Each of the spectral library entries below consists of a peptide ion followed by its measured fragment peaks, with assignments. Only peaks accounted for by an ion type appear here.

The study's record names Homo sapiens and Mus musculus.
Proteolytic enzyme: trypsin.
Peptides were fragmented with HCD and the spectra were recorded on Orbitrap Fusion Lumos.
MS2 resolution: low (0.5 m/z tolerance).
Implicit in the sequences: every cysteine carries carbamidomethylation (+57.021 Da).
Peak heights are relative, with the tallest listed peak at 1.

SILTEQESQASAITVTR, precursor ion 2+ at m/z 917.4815
173.28=0.35[a2] 175.24=0.19[y1] 201.31=0.45[b2] 276.38=0.33[y2] 314.36=0.29[b3] 375.37=0.18[y3]
397.38=0.13[b4-H2O] 415.19=0.17[b4] 474.23=0.08[y9(2+)] 476.47=1.00[y4] 526.34=0.27[b5-H2O] 527.24=0.07[b5-H2O+i]
544.31=0.09[b5] 573.15=0.08[y11-H2O(2+)] 589.52=0.31[y5] 646.19=0.20[y12(2+)] 660.51=0.23[y6] 672.28=0.18[b6]
710.53=0.07[y13(2+)] 747.59=0.57[y7] 748.65=0.08[y7+i] 761.24=0.16[y14(2+)] 818.52=0.32[y8] 1033.48=0.16[y10]
1162.92=0.23[y11] 1245.93=0.07[b12] 1290.91=0.24[y12] 1291.73=0.12[y12+i] 1419.98=0.12[y13]
Chance of being right: 99%